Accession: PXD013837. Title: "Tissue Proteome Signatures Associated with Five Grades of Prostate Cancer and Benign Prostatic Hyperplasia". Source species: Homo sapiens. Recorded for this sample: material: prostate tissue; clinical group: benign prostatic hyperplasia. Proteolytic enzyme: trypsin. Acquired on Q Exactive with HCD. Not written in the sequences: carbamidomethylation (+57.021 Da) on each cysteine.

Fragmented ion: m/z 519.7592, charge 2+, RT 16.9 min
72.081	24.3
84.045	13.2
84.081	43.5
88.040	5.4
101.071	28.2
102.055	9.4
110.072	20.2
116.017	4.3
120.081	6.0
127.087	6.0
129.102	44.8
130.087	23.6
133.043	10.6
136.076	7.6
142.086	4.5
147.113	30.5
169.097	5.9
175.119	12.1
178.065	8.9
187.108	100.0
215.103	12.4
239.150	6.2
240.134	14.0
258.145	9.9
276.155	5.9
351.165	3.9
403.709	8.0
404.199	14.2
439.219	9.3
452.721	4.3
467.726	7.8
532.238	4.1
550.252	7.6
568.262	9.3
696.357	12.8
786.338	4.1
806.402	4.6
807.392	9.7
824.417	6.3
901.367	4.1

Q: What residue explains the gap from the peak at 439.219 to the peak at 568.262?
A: It works out to 129.043, which fits glutamate (E) (residue mass 129.043).

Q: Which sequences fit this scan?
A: DVQKEYEK
Confidence: high, 99%

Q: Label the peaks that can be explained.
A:
| m/z | ion |
|---|---|
| 147.113 | y1 |
| 276.155 | y2 |
| 439.219 | y3 |
| 568.262 | y4 |
| 696.357 | y5 |
| 824.417 | y6 |
| 215.103 | b2 |
| 129.102 | y1-H2O |
| 130.087 | y1-NH3 |
| 258.145 | y2-H2O |
| 550.252 | y4-H2O |
| 806.402 | y6-H2O |
| 807.392 | y6-NH3 |
| 403.709 | y6-H2O++ |
| 404.199 | y6-NH3++ |
| 88.040 | a1 |
| 187.108 | a2 |
| 72.081 | imm. V |
| 84.045 | imm. E-H2O |
| 84.081 | imm. K-NH3 |
| 101.071 | imm. Q |
| 102.055 | imm. E |
| 136.076 | imm. Y |

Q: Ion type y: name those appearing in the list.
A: y1, y2, y3, y4, y5 and y6.